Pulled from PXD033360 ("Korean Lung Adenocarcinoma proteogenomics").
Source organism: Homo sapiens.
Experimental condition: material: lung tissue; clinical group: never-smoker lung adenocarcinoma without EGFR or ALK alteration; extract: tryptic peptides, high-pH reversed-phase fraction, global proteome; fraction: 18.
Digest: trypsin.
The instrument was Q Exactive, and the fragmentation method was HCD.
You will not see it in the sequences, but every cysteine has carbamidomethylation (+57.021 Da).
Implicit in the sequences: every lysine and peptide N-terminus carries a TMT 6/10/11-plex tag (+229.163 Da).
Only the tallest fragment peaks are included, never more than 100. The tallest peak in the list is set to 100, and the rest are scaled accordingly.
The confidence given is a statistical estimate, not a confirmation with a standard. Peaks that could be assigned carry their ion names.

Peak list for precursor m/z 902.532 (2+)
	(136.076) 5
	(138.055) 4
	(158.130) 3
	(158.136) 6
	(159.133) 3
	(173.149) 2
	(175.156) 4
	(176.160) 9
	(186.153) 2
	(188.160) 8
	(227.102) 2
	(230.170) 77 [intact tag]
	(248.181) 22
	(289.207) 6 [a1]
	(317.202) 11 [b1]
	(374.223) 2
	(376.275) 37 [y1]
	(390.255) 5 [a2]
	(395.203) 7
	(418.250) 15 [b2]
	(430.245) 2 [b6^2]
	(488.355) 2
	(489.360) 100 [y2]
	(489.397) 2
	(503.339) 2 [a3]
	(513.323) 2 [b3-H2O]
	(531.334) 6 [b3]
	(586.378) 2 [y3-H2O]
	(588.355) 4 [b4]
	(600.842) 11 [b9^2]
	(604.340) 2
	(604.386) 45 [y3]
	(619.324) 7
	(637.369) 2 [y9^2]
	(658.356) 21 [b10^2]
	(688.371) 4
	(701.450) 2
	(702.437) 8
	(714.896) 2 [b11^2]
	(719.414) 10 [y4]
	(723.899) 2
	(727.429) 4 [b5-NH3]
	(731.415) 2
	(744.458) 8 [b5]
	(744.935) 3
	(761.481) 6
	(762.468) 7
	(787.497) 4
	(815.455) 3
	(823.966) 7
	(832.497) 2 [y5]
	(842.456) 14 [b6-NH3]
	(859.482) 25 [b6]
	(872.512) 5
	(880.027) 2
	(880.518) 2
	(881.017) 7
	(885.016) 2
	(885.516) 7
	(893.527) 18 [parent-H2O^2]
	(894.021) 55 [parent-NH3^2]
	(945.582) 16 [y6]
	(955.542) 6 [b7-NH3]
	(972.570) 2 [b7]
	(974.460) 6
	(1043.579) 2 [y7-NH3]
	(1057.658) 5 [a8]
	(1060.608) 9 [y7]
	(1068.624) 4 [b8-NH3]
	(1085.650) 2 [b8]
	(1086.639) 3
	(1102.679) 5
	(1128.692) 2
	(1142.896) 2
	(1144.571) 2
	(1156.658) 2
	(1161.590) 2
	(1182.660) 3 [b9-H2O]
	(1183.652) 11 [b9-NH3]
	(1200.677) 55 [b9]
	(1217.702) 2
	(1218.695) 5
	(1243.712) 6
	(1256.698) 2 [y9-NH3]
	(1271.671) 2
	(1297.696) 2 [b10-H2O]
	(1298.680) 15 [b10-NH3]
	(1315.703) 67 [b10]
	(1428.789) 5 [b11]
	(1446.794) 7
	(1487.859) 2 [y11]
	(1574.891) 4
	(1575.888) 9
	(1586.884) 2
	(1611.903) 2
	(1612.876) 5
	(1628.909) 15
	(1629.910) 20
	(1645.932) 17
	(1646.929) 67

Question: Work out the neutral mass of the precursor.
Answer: M = (m/z − 1.00728) × 2 = 1803.049 Da.

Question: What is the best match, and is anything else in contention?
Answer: {"STIGRDLIDDLK": "99%"}

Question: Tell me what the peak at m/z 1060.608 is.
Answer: The m/z 1060.608 peak is y7, meaning the last 7 residues (DLIDDLK), charge 1+.

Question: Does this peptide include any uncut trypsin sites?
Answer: Yes: after R5 (1 in all).

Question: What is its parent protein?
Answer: Annexin A4 (ANXA4, P09525), residues 58 to 69.

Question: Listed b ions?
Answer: b1, b2, b3, b4, b5, b6, b7, b8, b9, b10 and b11.